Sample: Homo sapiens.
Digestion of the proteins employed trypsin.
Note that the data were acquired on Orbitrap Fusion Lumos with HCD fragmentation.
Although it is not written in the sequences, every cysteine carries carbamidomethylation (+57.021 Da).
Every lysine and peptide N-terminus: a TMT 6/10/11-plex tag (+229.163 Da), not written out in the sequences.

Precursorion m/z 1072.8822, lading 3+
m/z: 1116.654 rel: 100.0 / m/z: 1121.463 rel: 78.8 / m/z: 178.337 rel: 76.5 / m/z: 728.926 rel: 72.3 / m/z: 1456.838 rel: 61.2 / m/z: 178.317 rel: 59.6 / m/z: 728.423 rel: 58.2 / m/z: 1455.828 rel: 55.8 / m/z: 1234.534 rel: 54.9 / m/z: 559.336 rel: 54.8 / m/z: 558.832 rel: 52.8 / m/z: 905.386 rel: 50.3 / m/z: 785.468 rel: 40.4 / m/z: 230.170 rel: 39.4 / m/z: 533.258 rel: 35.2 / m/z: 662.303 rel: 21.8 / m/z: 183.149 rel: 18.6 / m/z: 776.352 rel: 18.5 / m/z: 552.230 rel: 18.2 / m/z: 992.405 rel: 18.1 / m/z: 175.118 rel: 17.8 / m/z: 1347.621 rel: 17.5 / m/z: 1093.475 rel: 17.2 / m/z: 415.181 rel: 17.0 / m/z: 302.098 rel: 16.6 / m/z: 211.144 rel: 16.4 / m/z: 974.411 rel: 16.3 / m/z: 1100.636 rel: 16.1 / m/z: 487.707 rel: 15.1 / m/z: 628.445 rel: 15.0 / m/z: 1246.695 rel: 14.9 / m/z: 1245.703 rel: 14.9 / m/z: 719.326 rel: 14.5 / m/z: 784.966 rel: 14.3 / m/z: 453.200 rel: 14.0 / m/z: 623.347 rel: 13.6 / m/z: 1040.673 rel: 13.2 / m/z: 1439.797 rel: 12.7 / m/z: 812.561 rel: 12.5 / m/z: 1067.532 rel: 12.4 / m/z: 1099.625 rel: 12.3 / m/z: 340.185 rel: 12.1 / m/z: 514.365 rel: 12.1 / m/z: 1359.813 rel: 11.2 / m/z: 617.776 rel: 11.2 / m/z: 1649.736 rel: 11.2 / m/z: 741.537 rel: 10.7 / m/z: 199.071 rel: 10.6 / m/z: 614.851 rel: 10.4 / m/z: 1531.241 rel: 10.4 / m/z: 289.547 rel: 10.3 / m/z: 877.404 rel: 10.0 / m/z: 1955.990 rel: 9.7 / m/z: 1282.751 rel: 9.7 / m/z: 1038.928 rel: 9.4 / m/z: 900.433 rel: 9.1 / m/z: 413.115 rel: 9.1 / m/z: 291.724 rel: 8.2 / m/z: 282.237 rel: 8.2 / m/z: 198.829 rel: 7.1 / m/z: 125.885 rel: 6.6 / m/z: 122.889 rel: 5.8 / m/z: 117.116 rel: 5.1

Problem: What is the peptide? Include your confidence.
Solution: MGDEGGESELLGEDLPLEPSVTKAER
ID confidence: 0.99

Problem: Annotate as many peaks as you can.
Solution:
1116.654,y8
1121.463,b9
728.926,y11++ 13C
1456.838,y11 13C
728.423,y11++
1455.828,y11
1234.534,b10
559.336,y8++ 13C
558.832,y8++
905.386,b7
230.170,cleaved tag
533.258,b3
662.303,b4
183.149,int(LP-CO)
776.352,b6
992.405,b8
175.118,y1
1347.621,b11
415.181,int(LGED)
302.098,int(GDE)
211.144,int(LP)
974.411,b8-H2O
1100.636,y8-NH3 13C
1245.703,y9
719.326,b5
784.966,y12++
623.347,y9++
1099.625,y8-NH3
340.185,int(PLE)
614.851,y9-NH3++